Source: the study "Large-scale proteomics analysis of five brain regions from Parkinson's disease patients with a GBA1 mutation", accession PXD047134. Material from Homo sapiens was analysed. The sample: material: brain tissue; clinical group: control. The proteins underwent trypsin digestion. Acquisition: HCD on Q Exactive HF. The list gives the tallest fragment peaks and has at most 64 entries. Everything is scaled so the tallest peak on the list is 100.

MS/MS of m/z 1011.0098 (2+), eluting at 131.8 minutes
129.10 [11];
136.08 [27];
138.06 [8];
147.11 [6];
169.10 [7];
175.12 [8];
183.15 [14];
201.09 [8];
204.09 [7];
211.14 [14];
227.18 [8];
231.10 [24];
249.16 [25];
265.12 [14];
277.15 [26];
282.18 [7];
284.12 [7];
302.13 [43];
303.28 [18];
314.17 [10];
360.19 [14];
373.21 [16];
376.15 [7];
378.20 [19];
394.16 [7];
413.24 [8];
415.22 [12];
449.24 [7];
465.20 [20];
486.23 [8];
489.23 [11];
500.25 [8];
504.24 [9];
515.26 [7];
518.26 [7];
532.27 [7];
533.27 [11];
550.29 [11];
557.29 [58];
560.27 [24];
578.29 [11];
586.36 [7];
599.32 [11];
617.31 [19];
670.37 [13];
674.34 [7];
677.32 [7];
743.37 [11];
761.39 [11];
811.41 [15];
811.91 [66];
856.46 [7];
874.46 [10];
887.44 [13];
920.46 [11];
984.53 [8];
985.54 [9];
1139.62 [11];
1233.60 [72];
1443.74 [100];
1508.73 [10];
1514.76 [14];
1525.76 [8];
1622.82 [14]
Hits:
#1 LYTEAPLPSESYLPSPEK: 99%
Mods: none
Molecular formula: C93H141N19O31
Theoretical neutral mass: 2020.0041 Da
Matched intensity: 64%
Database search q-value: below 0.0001
Source protein: Inactive phospholipase C-like protein 1 (PLCL1, Q15111)
Position in protein: 515-532
Measured neutral mass: 2020.005 Da
Residues the ladder does not order: L1-Y2, P6-L7, P8-E10, S11-Y12, P14-S15, P16-E17
Explained peaks:
1443.74: y13+
1233.60: y11+
557.29: y5+
302.13: int(TEA)
136.08: imm Y
277.15: b2+
249.16: a2+
560.27: b5-H2O+
231.10: int(TE)
465.20: int(YTEA)
617.31: y11++
378.20: b3+
373.21: y3+
265.12: int(YT)
183.15: int(PL-CO)
360.19: b3-H2O+
211.14: int(PL)
1514.76: y14+
670.37: y6+
129.10: y1-H2O+
550.29: a5+
489.23: b4-H2O+
920.46: y8+
578.29: b5+
282.18: int(APL)
394.16: int(YTE)
284.12: int(TEA-H2O)
169.10: int(AP)
376.15: int(YTE-H2O)
147.11: y1+